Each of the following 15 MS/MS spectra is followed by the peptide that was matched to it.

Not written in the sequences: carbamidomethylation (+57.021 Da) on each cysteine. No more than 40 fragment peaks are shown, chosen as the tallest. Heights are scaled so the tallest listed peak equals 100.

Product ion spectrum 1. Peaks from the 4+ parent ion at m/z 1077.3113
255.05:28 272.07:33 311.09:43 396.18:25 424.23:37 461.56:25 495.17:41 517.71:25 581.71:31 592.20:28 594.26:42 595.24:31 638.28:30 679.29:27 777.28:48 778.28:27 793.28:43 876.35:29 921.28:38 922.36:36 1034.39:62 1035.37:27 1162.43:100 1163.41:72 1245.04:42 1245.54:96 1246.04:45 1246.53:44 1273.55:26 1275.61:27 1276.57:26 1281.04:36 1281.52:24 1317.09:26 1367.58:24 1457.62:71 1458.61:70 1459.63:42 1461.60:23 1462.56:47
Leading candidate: DRPFYNQLQLEGITAAPVNIAVFYKPSPNSVVGQTSQEK, probability 90%
Modified residues: none
Cleavages seen: 15 of 38
Neutral mass: 4305.216 Da
Identified fragments: b(9) (1162.43) | y(23)++ (1245.54) | b(9) iso1 (1163.41) | y(14) (1457.62) | y(14) iso1 (1458.61) | b(8) (1034.39) | y(7) (777.28) | b(6) (793.28) | b(7) (921.28) | y(24)++ (1281.04) | b(2) (272.07) | b(9)++ (581.71) | b(10)++ (638.28) | y(8) (876.35) | b(2)-NH3 (255.05) | y(5) (592.20) | y(7) iso1 (778.28) | b(5) (679.29) | b(10) (1275.61) | b(8) iso1 (1035.37) | y(12) (1273.55) | b(10) iso1 (1276.57) | b(7)++ (461.56) | b(8)++ (517.71) | b(12) (1461.60)

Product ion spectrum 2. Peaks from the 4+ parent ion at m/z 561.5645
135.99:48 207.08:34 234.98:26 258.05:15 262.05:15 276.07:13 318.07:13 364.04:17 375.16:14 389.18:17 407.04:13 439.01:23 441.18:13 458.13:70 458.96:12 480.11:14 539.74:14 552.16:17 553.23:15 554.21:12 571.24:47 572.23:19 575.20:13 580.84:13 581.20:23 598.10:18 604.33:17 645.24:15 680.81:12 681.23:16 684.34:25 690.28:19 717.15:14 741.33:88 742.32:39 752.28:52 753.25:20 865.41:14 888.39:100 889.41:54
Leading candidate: RQGKPVVQLATEAIAEYLEK, probability 90%
Modified residues: none
Cleavages seen: 7 of 19
Neutral mass: 2242.229 Da
Identified fragments: y(6) (752.28) | immonium Y (135.99) | y(6) iso1 (753.25) | y(3) (389.18) | y(4) (552.16) | y(5) (681.23) | b(12)-H2O++ (645.24) | y(2)-H2O (258.05) | y(7) (865.41) | b(10)++ (539.74) | b(11)-H2O++ (580.84) | y(2) (276.07) | b(13)-H2O++ (680.81)

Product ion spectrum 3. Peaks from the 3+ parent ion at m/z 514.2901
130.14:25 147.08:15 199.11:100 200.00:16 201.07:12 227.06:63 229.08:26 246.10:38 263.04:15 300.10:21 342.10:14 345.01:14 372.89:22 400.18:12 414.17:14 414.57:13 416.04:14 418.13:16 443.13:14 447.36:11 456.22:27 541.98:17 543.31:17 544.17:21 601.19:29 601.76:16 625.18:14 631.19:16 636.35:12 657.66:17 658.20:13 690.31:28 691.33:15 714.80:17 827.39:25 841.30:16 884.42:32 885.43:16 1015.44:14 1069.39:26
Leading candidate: LLLDAMGHFSPIVK, probability 99%
Modified residues: none
Cleavages seen: 12 of 13
Neutral mass: 1539.848 Da
Identified fragments: a(2) (199.11) | b(2) (227.06) | y(2) (246.10) | y(8) (884.42) | y(11)++ (601.19) | y(6) (690.31) | y(4) (456.22) | y(2)-NH3 or y(4)++ (229.08) | y(7) (827.39) | y(10)++ (544.17) | y(5) (543.31) | y(12)++ (657.66) | y(13)++ (714.80) | y(8) iso1 (885.43) | y(6) iso1 (691.33) | y(1) (147.08) | y(8)++ (443.13) | y(7)++ (414.17) | y(9) (1015.44)

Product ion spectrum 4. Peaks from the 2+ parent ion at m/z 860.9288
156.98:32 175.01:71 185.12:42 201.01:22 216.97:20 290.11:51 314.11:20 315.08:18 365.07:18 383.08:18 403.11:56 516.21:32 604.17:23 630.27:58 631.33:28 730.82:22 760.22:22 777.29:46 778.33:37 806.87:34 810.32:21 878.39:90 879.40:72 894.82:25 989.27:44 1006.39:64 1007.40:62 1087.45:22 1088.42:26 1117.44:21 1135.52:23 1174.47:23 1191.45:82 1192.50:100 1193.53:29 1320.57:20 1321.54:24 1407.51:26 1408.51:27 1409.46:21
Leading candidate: IAESEGQQTFNILDR, probability 99%
Modified residues: none
Cleavages seen: 12 of 14
Neutral mass: 1719.843 Da
Identified fragments: y(7) (878.39) | y(10) (1191.45) | y(1) (175.01) | y(8) (1006.39) | y(5) (630.27) | y(3) (403.11) | y(2) (290.11) | y(6) (777.29) | b(2) (185.12) | a(2) or y(1)-H2O (156.98) | y(4) (516.21) | y(5) iso1 (631.33) | y(12) iso1 (1408.51) | y(12) (1407.51) | y(10)-NH3 (1174.47) | y(9)-NH3 (1117.44) | b(3) (314.11) | y(11) (1320.57) | b(4)-H2O (383.08)

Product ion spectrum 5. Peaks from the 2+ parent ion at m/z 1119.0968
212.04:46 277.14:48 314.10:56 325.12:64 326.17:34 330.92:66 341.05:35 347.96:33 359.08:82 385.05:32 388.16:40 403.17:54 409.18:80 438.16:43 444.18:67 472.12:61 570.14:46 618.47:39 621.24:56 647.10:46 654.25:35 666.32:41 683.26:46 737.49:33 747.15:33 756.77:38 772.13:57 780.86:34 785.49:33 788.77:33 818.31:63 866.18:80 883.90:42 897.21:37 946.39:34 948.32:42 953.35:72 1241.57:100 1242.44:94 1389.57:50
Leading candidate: LPNFFETFPVVLTNSEGVVK, probability 90%
Modified residues: none
Cleavages seen: 5 of 19
Neutral mass: 2236.179 Da
Identified fragments: y(12) (1241.57) | y(12) iso1 (1242.44) | b(3) (325.12) | b(4) (472.12) | y(12)++ (621.24) | y(6) (618.47) | y(9) (946.39)

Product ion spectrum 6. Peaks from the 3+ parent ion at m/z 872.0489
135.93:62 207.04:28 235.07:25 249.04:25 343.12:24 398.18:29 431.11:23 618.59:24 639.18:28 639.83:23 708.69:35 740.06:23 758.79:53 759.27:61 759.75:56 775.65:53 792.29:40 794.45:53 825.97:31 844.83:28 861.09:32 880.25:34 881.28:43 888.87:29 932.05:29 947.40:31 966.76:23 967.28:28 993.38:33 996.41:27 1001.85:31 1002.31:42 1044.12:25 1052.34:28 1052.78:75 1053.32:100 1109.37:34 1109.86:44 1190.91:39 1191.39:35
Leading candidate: AYYLTANEGDSRDYDNFSEEVR, probability 90%
Modified residues: none
Cleavages seen: 8 of 21
Neutral mass: 2613.125 Da
Identified fragments: y(18)++ (1052.78) | immonium Y (135.93) | y(12)++ (759.27) | y(20)+++ (794.45) | y(17)++ (1002.31) | y(20)++ (1190.91) | y(19)++ (1109.37) | y(7) (880.25) | b(3) (398.18) | a(2) (207.04) | y(14)++ (844.83) | b(2) (235.07) | y(19)+++ (740.06) | y(16)++ (966.76)

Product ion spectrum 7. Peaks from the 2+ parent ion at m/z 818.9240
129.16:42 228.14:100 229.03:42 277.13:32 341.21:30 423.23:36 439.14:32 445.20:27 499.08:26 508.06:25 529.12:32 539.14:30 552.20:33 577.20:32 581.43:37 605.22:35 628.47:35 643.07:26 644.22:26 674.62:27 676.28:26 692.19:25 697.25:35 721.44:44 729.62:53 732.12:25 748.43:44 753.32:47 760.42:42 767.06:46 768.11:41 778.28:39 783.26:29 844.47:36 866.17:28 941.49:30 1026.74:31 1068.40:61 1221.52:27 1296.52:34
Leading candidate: LNIDLTEAQSEYLK, probability 90%
Modified residues: none
Cleavages seen: 5 of 13
Neutral mass: 1635.833 Da
Identified fragments: b(2) (228.14) | y(9) (1068.40) | y(3) (423.23) | y(11) (1296.52) | y(4) (552.20) | b(4)-NH3 (439.14) | b(3) (341.21)

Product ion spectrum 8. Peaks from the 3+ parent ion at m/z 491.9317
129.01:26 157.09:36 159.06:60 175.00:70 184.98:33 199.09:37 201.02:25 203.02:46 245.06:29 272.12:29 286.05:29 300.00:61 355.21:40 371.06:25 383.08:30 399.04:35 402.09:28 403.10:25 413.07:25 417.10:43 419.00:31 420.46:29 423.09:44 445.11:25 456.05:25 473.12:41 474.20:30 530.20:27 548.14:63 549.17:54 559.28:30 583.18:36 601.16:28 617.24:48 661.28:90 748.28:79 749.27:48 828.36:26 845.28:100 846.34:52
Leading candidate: MVIDAVPSIEMIR, probability 99%
Modified residues: none
Cleavages seen: 7 of 12
Neutral mass: 1472.773 Da
Identified fragments: y(7) (845.28) | y(5) (661.28) | y(6) (748.28) | y(1) (175.00) | y(4) (548.14) | y(7) iso1 (846.34) | y(6) iso1 (749.27) | a(2) (203.02) | y(7)++ (423.09) | y(8)++ (473.12) | y(1)-H2O (157.09) | y(3) (419.00) | y(3)-NH3 (402.09) | b(5) (530.20) | y(7)-NH3 (828.36)

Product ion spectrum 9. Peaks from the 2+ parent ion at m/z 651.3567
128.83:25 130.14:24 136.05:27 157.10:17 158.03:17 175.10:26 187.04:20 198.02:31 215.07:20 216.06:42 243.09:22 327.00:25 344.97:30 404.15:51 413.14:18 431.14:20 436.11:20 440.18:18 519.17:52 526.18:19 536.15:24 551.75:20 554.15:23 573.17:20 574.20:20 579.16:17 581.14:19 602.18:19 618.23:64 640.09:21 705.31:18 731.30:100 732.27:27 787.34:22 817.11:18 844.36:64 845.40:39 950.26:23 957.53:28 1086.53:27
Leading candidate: NTELLLVDTAGR, probability 99%
Modified residues: none
Cleavages seen: 8 of 11
Neutral mass: 1300.699 Da
Identified fragments: y(7) (731.30) | y(8) (844.36) | y(6) (618.23) | y(5) (519.17) | y(4) (404.15) | b(2) (216.06) | y(8) iso1 (845.40) | b(2)-H2O (198.02) | b(3) (344.97) | y(9) (957.53) | y(7) iso1 (732.27) | y(10) (1086.53) | y(1) (175.10) | b(3)-H2O (327.00) | b(5)-NH3 (554.15) | y(2)-NH3 (215.07) | b(4)-H2O (440.18) | y(1)-H2O (157.10)

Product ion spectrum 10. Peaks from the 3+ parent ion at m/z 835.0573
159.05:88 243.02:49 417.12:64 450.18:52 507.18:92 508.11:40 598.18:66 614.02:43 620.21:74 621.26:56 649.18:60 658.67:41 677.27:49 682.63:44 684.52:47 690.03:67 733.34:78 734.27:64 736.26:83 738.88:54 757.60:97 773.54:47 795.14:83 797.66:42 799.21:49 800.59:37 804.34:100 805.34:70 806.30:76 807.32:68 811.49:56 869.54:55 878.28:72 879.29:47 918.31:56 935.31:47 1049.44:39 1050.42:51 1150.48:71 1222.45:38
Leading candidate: NQPEEPQQYNDNEIAIIGMSGR, probability 90%
Modified residues: none
Cleavages seen: 7 of 21
Neutral mass: 2502.150 Da
Identified fragments: y(8) (804.34) | y(5) (507.18) | y(7) (733.34) | b(7)-NH3 (806.30) | y(6) (620.21) | b(5) (598.18) | y(4) (450.18) | b(6)-H2O (677.27) | b(2) (243.02) | y(5) iso1 (508.11)

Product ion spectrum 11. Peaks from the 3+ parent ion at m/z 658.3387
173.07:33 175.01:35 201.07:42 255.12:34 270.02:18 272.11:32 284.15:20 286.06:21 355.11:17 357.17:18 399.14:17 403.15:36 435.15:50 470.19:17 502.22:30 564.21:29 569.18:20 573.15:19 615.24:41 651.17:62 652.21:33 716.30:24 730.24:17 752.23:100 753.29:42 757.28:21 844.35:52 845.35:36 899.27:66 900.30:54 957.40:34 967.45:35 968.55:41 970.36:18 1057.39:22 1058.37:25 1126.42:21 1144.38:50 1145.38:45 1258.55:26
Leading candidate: ADLGLVFISSAFTSEYPR, probability 99%
Modified residues: none
Cleavages seen: 14 of 17
Neutral mass: 1971.994 Da
Identified fragments: y(6) (752.23) | y(7) (899.27) | y(5) (651.17) | y(10) (1144.38) | y(3) (435.15) | y(10) iso1 (1145.38) | y(6) iso1 (753.29) | y(1) (175.01) | y(5) iso1 (652.21) | y(2) (272.11) | b(10)++ (502.22) | y(4) (564.21) | b(7) (716.30) | y(9) (1057.39) | y(10)-H2O (1126.42) | b(6) (569.18) | y(10)++ (573.15) | b(4) (357.17) | y(8) (970.36) | b(5) (470.19)

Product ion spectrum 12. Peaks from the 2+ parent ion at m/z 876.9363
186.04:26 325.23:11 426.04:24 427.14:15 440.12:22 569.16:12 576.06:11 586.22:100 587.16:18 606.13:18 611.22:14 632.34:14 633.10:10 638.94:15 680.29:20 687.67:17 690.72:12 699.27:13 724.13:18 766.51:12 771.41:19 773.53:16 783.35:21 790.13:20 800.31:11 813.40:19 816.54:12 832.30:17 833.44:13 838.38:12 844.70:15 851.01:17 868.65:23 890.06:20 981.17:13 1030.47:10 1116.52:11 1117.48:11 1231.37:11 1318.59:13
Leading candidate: (pyro)-QEGQPTVETTIPNLDK, probability 90%
Modified residues: cyclisation to pyroglutamate on the N-terminus
Cleavages seen: 5 of 15
Neutral mass: 1751.858 Da
Identified fragments: y(5) (586.22) | b(4) (426.04) | y(7)-NH3 (783.35) | b(6)-H2O (606.13) | y(5) iso1 (587.16) | y(6) (699.27) | y(7) (800.31) | y(9) (1030.47)

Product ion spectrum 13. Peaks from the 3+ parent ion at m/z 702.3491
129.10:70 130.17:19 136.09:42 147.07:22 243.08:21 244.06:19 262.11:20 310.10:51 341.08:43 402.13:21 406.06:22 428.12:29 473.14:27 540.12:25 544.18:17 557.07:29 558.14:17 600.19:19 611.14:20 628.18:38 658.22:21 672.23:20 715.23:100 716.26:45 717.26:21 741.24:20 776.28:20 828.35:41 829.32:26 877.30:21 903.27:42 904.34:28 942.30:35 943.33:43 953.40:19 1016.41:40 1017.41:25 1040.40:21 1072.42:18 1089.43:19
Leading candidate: FKPENSEALFNLGNAYYK, probability 99%
Modified residues: none
Cleavages seen: 10 of 17
Neutral mass: 2104.025 Da
Identified fragments: y(6) (715.23) | y(1)-H2O (129.10) | y(2) (310.10) | y(6) iso1 (716.26) | immonium Y (136.09) | b(8) (903.27) | y(7) (828.35) | b(9) (1016.41) | y(8) (942.30) | b(8) iso1 (904.34) | y(3) (473.14) | y(7) iso1 (829.32) | b(9) iso1 (1017.41) | y(1) (147.07) | y(5) (658.22) | y(9) (1089.43) | y(9)-NH3 (1072.42) | y(4) (544.18)

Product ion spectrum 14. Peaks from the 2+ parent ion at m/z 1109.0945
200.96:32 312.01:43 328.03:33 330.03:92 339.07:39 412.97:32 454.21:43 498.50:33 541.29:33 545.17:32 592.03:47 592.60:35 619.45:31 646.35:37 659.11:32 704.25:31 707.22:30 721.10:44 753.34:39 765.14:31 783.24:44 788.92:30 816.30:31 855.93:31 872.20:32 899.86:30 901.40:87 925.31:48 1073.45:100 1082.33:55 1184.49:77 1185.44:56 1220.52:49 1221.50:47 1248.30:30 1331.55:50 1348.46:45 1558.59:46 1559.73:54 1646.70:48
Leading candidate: LESIESPIQFGDAALGLVTTR, probability 90%
Modified residues: none
Cleavages seen: 7 of 20
Neutral mass: 2216.174 Da
Identified fragments: y(11) (1073.45) | b(3) (330.03) | y(9) (901.40) | b(11)-NH3 (1184.49) | b(11)-NH3 iso1 (1185.44) | y(15) iso1 (1559.73) | y(12) (1220.52) | y(12) iso1 (1221.50) | y(15) (1558.59) | y(13) (1348.46) | b(3)-H2O (312.01) | y(6) (646.35) | b(6) (659.11)

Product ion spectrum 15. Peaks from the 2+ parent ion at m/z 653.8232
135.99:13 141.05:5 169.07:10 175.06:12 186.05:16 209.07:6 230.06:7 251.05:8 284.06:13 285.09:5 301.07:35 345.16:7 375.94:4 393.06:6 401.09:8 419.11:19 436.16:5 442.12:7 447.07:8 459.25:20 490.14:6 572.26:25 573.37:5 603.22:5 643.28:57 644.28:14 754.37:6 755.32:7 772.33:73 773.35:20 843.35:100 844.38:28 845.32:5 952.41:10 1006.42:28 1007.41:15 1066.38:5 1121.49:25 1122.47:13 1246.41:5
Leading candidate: ANDYAEAINGIR, probability 99%
Modified residues: none
Cleavages seen: 9 of 11
Neutral mass: 1305.632 Da
Identified fragments: y(8) (843.35) | y(7) (772.33) | y(6) (643.28) | b(3) (301.07) | y(9) (1006.42) | y(8) iso1 (844.38) | y(10) (1121.49) | y(5) (572.26) | y(4) (459.25) | y(7) iso1 (773.35) | b(2) (186.05) | y(9) iso1 (1007.41) | y(6) iso1 (644.28) | immonium Y (135.99) | y(10) iso1 (1122.47) | b(3)-NH3 (284.06) | y(1) (175.06) | b(2)-NH3 (169.07) | b(4)-NH3 (447.07) | y(4)-NH3 (442.12) | y(7)-NH3 (755.32) | y(3) (345.16) | y(7)-H2O (754.37) | y(5) iso1 (573.37) | a(4) (436.16)

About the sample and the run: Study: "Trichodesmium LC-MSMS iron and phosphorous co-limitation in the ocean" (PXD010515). Taxonomy: Trichodesmium erythraeum IMS101. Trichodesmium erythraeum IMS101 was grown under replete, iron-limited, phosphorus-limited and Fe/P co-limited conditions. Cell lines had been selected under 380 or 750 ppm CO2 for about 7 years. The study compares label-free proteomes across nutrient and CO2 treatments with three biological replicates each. Sample conditions: strain: IMS101. Proteolytic enzyme: trypsin. The data come from Orbitrap Fusion. The fragment scans are low resolution (about ±0.5 m/z).